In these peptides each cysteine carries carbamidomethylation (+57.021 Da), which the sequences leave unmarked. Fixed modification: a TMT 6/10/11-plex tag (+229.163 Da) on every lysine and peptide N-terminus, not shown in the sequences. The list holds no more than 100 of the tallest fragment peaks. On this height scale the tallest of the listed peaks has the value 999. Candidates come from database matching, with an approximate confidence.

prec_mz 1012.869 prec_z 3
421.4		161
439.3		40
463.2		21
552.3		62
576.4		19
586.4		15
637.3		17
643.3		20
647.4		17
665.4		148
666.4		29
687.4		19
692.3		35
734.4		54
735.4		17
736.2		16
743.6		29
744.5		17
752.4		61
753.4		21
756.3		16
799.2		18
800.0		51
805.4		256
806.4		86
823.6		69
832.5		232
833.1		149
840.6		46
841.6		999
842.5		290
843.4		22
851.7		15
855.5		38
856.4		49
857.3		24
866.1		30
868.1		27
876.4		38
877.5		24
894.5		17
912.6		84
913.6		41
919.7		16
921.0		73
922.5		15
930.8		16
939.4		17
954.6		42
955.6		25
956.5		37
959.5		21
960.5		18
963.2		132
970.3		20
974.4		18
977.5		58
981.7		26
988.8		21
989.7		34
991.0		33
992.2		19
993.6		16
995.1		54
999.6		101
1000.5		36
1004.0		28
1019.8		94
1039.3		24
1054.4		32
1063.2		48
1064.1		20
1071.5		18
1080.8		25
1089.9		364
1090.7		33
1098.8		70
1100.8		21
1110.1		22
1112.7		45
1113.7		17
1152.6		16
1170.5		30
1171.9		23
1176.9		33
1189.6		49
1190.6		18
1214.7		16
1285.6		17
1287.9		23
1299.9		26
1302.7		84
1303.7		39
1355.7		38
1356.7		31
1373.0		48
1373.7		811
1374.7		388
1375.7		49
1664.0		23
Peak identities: 463.2 y2; 841.6 y6; 421.4 y6++; 912.6 y7; 999.6 y8; 1112.7 y9; 1664.0 y14; 832.5 y14++; 868.1 y15++; 959.5 b7; 1189.6 b9; 1302.7 b10; 1373.7 b11; 963.2 b16++; 1019.8 b17++; 1287.9 b23++; 981.7 y8-H2O; 1355.7 b11-H2O; 1089.9 b19-H2O++; 842.5 y6 iso1; 913.6 y7 iso1; 1000.5 y8 iso1; 1113.7 y9 iso1; 1190.6 b9 iso1; 1303.7 b10 iso1; 1356.7 b11-H2O iso1; 1374.7 b11 iso1
Leading candidate: ELGDGEETELAPPEDLLSAPPALSK - very strong, 99%
Mods: only the fixed ones
Formula: C128[13C]8H220N28[15N]2O47
Calculated monoisotopic mass: 3035.5956 Da
Matched intensity: 61%
Backbone bonds with an ion: 9 of 24
Order taken from the database: E1-E7, T8-E9, P12-L16, P20-L23, S24-K25

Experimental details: Taxon: Rattus norvegicus. Proteolytic enzyme: trypsin. The spectra come from Orbitrap Fusion Lumos, and fragmentation was by CID. Fragment m/z values are accurate only to about 0.5.